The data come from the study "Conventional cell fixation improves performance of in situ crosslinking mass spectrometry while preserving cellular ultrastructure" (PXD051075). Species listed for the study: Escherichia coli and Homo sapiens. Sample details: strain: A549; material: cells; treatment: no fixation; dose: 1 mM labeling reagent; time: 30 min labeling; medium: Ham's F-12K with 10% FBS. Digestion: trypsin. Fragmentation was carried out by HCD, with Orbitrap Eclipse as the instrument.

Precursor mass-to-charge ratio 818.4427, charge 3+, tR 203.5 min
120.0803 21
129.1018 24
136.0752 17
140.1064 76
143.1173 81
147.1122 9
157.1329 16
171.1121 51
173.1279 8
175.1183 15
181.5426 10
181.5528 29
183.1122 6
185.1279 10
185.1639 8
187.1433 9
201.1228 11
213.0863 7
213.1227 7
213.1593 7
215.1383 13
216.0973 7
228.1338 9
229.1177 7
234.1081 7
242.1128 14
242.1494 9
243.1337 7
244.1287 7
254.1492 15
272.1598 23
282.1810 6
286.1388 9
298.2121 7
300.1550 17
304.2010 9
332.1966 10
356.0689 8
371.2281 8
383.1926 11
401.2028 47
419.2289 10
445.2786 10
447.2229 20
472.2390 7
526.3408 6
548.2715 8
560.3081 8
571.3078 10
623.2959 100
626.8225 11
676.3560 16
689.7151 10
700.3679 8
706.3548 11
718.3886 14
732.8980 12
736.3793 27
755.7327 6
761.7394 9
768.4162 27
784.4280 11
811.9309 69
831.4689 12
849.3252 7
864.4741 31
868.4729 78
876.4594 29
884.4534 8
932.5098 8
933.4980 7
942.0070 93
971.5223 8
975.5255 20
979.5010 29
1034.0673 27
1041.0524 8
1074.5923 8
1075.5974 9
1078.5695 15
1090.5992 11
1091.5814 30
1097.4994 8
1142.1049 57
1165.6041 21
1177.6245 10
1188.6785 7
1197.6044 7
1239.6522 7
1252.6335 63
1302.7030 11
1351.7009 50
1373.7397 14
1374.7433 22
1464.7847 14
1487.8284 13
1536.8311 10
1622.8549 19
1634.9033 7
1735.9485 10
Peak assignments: y1 = 175.12, y5 = 623.30, y6 = 736.38, y7 = 864.47, y8 = 979.50, y9 = 1078.57, y10 = 1165.60, y11 = 1252.63, y11(2+) = 626.82, y12 = 1351.70, y12(2+) = 676.36, y13 = 1464.78, y13(2+) = 732.90, y14(2+) = 768.42, y15 = 1622.85, y15(2+) = 811.93, y16 = 1735.95, y16(2+) = 868.47, y17(2+) = 942.01, y18(2+) = 1034.07, y19(2+) = 1091.58, y20(2+) = 1142.10, y20(3+) = 761.74, b2 = 171.11, b3 = 272.16, b5 = 571.31, y17-17(2+) = 933.50, b3-18 = 254.15, b6-18 = 700.37, b9-18 = 971.52, a2 = 143.12, internal-AI-28 = 157.13, internal-VT-28 = 173.13, internal-VT-18 = 183.11, internal-AI = 185.13, internal-IV-28 = 185.16, internal-VT = 201.12, internal-IV = 213.16, internal-DK = 244.13, internal-DK(+56.03) = 300.16, internal-K(+56.03)F-28 = 304.20, internal-K(+56.03)F = 332.20, internal-SAIV = 371.23, internal-TDK(+56.03)-18 = 383.19, internal-TDK(+56.03) = 401.20, internal-FLSA = 419.23, internal-K(+56.03)FL = 445.28, internal-DK(+56.03)F = 447.22, internal-TDK(+56.03)F = 548.27, internal-DK(+56.03)FL = 560.31, immonium F = 120.08, immonium Y = 136.08
Likeliest peptide: AVTDK(+56.03)FLSAIVSSVDKIPYGMR (probable)
Mods: propionylation on K5
Intensity explained: 69%
Cleavages seen: 17 of 21
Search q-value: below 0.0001